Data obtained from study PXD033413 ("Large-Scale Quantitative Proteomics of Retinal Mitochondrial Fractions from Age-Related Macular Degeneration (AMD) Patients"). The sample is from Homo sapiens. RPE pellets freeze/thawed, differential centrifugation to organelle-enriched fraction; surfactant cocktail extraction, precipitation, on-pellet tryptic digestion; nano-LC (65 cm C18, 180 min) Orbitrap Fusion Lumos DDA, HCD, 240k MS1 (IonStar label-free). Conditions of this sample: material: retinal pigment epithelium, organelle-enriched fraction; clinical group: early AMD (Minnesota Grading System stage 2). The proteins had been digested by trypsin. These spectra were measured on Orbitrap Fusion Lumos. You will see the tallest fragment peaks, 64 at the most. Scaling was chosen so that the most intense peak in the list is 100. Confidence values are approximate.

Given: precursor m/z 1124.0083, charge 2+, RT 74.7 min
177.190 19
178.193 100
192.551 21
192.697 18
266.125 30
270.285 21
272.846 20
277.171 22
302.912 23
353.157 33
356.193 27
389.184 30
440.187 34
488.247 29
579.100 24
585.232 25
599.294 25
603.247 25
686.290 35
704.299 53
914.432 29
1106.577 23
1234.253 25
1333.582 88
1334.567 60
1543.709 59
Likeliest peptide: AGHSSYTPLPGSNYSEGWHIS
Probability: 0.90
PTMs: none
Chemical formula: C100H139N27O33
Calculated monoisotopic mass: 2246.0029 Da
Error: -0.4 ppm
Intensity explained: 49%
Backbone bonds with an ion: 8 of 20
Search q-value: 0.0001
Source protein: HLA class II histocompatibility antigen, DM beta chain (HLA-DMB, P28068)
Residues: 243-263
Precursor neutral mass: 2246.002 Da
Annotated peaks: 356.193 [y3]; 599.294 [y5]; 1333.582 [y12]; 1543.709 [y14]; 266.125 [b3]; 353.157 [b4]; 440.187 [b5]; 603.247 [b6]; 704.299 [b7]; 914.432 [b9]; 686.290 [b7-18]